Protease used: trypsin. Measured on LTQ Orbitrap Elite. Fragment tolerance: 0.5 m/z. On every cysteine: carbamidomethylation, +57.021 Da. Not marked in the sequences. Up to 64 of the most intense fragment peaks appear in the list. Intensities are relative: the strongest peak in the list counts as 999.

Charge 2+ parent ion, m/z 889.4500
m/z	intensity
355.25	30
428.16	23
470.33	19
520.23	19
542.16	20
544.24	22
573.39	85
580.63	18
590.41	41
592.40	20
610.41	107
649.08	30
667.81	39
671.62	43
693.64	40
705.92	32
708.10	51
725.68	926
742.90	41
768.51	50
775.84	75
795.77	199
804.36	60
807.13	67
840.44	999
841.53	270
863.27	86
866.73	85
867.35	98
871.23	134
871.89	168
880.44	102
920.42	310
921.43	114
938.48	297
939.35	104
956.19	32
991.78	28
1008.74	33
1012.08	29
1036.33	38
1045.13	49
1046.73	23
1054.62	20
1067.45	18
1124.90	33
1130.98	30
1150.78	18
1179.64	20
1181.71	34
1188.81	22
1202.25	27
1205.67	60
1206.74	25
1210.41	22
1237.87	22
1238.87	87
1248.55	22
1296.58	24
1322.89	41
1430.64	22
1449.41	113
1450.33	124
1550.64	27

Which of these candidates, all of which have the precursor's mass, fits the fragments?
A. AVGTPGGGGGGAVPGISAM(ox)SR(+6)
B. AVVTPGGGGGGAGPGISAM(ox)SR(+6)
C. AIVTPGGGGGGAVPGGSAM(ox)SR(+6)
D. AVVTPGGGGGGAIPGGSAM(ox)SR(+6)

Answer: A

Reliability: 99%
Fragment assignments: 840.44 (y8+), 725.68 (y17++), 920.42 (b13-H2O+), 938.48 (b13+), 841.53 (y8+ isotope), 921.43 (b13-H2O+ isotope), 880.44 (prec-H2O++), 1238.87 (y14+), 573.39 (y5+), 775.84 (y18++), 804.36 (y19++), 1205.67 (b16+), 768.51 (b11+), 1181.71 (y13+), 1206.74 (b16+ isotope)